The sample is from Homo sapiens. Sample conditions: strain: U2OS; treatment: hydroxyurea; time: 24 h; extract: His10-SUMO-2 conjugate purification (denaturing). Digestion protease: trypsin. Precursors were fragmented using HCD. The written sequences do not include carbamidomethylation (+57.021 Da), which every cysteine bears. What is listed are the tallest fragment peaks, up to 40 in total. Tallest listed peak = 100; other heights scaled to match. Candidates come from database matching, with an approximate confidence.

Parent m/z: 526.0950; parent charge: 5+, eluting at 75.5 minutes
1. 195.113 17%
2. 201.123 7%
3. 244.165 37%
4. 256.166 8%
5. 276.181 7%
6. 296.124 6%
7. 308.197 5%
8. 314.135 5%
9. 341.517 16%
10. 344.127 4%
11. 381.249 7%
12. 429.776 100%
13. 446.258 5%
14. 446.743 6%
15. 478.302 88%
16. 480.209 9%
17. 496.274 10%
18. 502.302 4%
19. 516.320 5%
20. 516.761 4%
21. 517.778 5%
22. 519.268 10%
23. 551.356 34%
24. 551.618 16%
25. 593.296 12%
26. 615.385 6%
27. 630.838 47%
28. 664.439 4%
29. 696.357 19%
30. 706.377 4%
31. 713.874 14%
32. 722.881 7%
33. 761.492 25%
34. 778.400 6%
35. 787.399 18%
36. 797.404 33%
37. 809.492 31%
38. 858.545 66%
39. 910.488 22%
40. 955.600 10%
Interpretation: SGNTDKPRPPPLPSEPPPPLPPLPK isolated at M+1
Estimated probability: 90%
Modified residues: none
Molecular formula: C121H193N31O34
Monoisotopic mass: 2624.4326 Da
Matched intensity: 70%
Backbone bonds with an ion: 9 of 24
Protein: Cyclin-T1 (CCNT1, O60563)
Location: 702-726
Species: Homo sapiens
Measured neutral mass: 2625.439 Da (M+1 peak)
Peak identities: 195.113: int. PP | 244.165: y(2) | 276.181: y(5) 2+ | 296.124: int. PSE-H2O | 308.197: int. PPL | 314.135: int. PSE | 381.249: y(7) 2+ | 429.776: y(8) 2+ | 478.302: y(9) 2+ | 502.302: int. PPPLP | 516.761: b(10)-H2O 2+ | 551.356: y(5) | 615.385: int. PPLPPL | 630.838: b(12) 2+ | 664.439: y(6) | 713.874: b(14)-H2O 2+ | 722.881: b(14) 2+ | 761.492: y(7) | 778.400: b(15)-H2O 2+ | 787.399: b(15) 2+ | 858.545: y(8) | 955.600: y(9)